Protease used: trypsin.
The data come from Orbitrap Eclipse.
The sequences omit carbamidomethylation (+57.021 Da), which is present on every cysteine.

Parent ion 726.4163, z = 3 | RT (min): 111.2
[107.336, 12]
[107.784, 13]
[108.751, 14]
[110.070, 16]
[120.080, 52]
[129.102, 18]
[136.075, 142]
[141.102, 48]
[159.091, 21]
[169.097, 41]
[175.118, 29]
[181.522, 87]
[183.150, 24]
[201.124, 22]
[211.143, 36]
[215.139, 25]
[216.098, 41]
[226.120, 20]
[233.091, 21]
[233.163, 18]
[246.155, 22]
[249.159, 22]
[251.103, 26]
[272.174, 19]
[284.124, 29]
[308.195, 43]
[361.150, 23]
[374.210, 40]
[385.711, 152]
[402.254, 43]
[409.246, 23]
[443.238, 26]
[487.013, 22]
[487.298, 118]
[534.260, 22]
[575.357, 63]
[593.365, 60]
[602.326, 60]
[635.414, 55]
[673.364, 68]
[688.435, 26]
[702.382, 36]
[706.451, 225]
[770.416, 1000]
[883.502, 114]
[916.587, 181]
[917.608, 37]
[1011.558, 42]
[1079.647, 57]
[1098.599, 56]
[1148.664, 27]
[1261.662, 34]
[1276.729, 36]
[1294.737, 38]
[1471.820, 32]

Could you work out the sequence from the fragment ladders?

Precursor m/z 726.4163, charge 3+, neutral mass 2176.227 Da.

y series, read from the C-terminus, starting from water plus a proton (19.018):
y1 175.118: +156.100 = R
y2 246.155: +71.037 = A
y3 374.210: +128.055 = Q
y4 487.298: +113.088 = L/I
y5 602.326: +115.028 = D
y6 673.364: +71.038 = A
y7 770.416: +97.052 = P
y8 883.502: +113.086 = L/I
y9 1011.558: +128.056 = Q
y10 1098.599: +87.041 = S
y11 1261.662: +163.063 = Y
Gap from the last y ion to MH+: 915.57 = an unread stretch

From a start of one proton (1.007), the b ions read from the N-terminal end:
b2 169.097: +168.090 = tentatively A + P, order unknown
b? 593.365: +424.268 = an unread stretch
b? 706.451: +113.086 = L/I
b? 916.587: +210.136 = tentatively L/I + P, order unknown
b? 1079.647: +163.060 = Y
b? 1294.737: +215.090 = tentatively N + T, or Q + S, order unknown

These steps get as far as [168.090][424.268]L[210.136]YSQLPADLQAR, leaving the gaps open. Any L could be I.

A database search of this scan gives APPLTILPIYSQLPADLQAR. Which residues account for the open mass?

AP weighs 168.090, for the gap of 168.090.
PLTI weighs 424.269, for the gap of 424.268.
PI weighs 210.137, for the gap of 210.136.
Calculated mass 2176.226 Da; observed 2176.227 Da.

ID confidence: almost certain
Identified fragments:
  770.416 y7
  706.451 b7
  916.587 b9
  385.711 y7(2+)
  136.075 imm Y
  487.298 y4
  883.502 y8
  673.364 y6
  575.357 b6-H2O
  593.365 b6
  602.326 y5
  1079.647 b10
  1098.599 y10
  635.414 internal-PPLTIL
  141.102 a2
  308.195 internal-PPL
  1011.558 y9
  169.097 b2
  216.098 internal-SQ
  374.210 y3
  1294.737 b12
  702.382 internal-PIYSQL
  1276.729 b12-H2O
  211.143 internal-PL
  1261.662 y11
  284.124 internal-PAD
  175.118 y1
  1148.664 b11-H2O
  688.435 b7-H2O
  251.103 internal-YS
  215.139 internal-LT
  183.150 internal-PL-CO
  409.246 internal-PPLT
  246.155 y2
  233.091 internal-YS-H2O